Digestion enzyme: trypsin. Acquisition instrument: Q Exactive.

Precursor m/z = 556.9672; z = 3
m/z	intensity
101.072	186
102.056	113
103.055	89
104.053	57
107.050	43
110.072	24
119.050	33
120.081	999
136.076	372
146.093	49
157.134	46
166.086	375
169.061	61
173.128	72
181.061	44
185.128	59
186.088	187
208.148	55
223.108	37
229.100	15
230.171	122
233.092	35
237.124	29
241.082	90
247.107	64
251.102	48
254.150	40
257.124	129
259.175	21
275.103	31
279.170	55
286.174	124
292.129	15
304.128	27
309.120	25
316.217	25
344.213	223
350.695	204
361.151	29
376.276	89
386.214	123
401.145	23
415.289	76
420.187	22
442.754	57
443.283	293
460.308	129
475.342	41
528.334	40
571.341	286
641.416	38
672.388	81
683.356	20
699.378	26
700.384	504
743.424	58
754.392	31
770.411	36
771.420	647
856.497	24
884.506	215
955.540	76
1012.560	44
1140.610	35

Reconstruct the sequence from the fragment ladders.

From precursor m/z 556.9672 and charge 3+, the neutral mass comes to 1667.880 Da.

b series read N-terminus first; origin at a proton (1.007):
b1 344.213: +343.206 = N with the terminal +229.16
b2 443.283: +99.070 = V
b3 571.341: +128.058 = Q
b4 700.384: +129.043 = E
b5 771.420: +71.036 = A
b6 884.506: +113.086 = L/I
b7 955.540: +71.034 = A
b8 1012.560: +57.020 = G
Spacing between the final b ion and MH+ minus water: 638.32 = a gap that this step does not resolve

From these steps alone: (+229.16)-NVQEALAG[638.32]. L = Leu or Ile.

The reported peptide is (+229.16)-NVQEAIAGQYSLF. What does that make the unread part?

QYSLF weighs 638.306, for the gap of 638.32.
The whole peptide comes to 1667.872 Da, against 1667.880 measured.

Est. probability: 0.99
Assignments: 120.081 [immonium F], 771.420 [b5], 700.384 [b4], 166.086 [y1], 136.076 [immonium Y], 443.283 [b2], 571.341 [b3], 344.213 [b1], 884.506 [b6], 186.088 [internal GQ], 101.072 [immonium Q], 257.124 [internal AGQ], 230.171 [intact tag], 102.056 [immonium E], 672.388 [a4], 955.540 [b7], 415.289 [a2], 185.128 [internal AI], 743.424 [a5], 279.170 [y2], 251.102 [internal YS], 157.134 [internal AI-CO], 1012.560 [b8], 223.108 [internal YS-CO], 233.092 [internal YS-H2O], 754.392 [b5-NH3], 316.217 [a1], 420.187 [internal AGQY], 683.356 [b4-NH3], 292.129 [internal QY]